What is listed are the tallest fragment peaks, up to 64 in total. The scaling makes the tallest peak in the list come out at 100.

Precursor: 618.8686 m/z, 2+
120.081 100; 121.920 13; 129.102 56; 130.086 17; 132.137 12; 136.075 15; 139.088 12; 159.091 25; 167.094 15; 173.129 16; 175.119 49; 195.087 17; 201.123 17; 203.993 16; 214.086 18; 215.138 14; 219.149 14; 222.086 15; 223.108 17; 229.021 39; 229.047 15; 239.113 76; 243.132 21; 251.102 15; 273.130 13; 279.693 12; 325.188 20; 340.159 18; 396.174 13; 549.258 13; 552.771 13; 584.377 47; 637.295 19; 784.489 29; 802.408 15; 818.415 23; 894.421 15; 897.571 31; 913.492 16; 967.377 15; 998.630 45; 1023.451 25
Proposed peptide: THTISLPINLK (highly likely, 90%)
PTMs: none
Elemental formula: C56H97N15O16
Mass error: -0.9 ppm
Intensity explained: 34%
Backbone bonds with an ion: 4 of 10
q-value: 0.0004
Source protein: von Willebrand factor A domain-containing protein 8 (VWA8, A3KMH1)
Position in protein: 1260-1270
Observed mass: 1235.723 Da
Peak annotations:
y1-18: 129.102
y1-17: 130.086
b2: 239.113
int(PIN): 325.188
b3: 340.159
y5: 584.377
y7: 784.489
y8: 897.571
y9: 998.630

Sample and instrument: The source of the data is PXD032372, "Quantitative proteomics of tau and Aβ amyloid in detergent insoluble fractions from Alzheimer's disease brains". The sample under study is from Homo sapiens. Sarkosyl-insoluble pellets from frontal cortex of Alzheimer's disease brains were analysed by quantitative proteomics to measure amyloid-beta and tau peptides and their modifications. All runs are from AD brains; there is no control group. Sample conditions: material: frontal cortex; clinical group: Alzheimer's disease. The peptides result from digestion with trypsin. The spectra come from Orbitrap Eclipse, and fragmentation was by HCD.